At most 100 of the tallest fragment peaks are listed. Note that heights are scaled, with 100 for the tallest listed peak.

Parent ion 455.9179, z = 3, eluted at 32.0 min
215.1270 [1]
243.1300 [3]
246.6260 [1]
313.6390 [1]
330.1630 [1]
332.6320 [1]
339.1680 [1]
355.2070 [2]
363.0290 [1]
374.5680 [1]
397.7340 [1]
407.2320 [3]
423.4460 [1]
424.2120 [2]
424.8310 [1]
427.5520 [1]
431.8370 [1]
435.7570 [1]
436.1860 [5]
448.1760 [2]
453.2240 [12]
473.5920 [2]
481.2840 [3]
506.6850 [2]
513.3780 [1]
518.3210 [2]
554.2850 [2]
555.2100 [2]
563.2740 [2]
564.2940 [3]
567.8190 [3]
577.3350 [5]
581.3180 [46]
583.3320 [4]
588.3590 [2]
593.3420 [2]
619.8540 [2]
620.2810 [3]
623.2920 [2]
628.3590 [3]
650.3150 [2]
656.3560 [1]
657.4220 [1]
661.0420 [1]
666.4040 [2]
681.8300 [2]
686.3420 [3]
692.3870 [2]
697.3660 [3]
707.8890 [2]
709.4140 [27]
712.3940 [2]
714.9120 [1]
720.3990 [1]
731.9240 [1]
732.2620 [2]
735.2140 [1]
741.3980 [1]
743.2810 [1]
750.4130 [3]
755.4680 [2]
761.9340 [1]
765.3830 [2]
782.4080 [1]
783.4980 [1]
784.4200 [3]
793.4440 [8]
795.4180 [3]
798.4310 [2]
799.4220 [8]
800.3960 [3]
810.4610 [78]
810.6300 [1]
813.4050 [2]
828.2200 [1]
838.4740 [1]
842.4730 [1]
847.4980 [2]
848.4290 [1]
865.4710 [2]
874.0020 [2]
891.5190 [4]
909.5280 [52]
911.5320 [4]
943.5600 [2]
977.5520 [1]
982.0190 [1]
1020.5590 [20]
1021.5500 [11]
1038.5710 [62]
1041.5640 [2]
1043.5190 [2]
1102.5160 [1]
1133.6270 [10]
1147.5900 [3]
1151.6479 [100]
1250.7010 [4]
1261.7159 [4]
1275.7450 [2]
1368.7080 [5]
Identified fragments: 453.2240 -> y3 +FMR; 581.3180 -> y4 +K; 709.4140 -> y5 +K; 355.2070 -> y5++; 810.4610 -> y6 +T; 909.5280 -> y7 +V; 1038.5710 -> y8 +E; 1151.6479 -> y9 +L; 1250.7010 -> y10 +V; 564.2940 -> y4-NH3; 692.3870 -> y5-NH3; 793.4440 -> y6-NH3; 891.5190 -> y7-H2O; 1020.5590 -> y8-H2O; 1021.5500 -> y8-NH3; 1133.6270 -> y9-H2O; 567.8190 -> y9-NH3++; 243.1300 -> int LE; 330.1630 -> int EVT
Match: DVLEVTKKFMR
Est. probability: 0.99
Chemical formula: C61H104N16O17S
Calculated monoisotopic mass: 1364.7486 Da
Backbone bonds with an ion: 8 of 10
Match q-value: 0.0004
Measured neutral mass: 1364.732 Da

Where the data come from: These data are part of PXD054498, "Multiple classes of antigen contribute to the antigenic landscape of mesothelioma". Sample species: Homo sapiens. Sample details: material: pleural effusion cells; clinical group: epithelioid malignant pleural mesothelioma; extract: HLA class I peptides (W6/32 immunoprecipitation). No protease was added before measurement. Tandem mass spectra were obtained on Bruker Daltonics timsTOF series.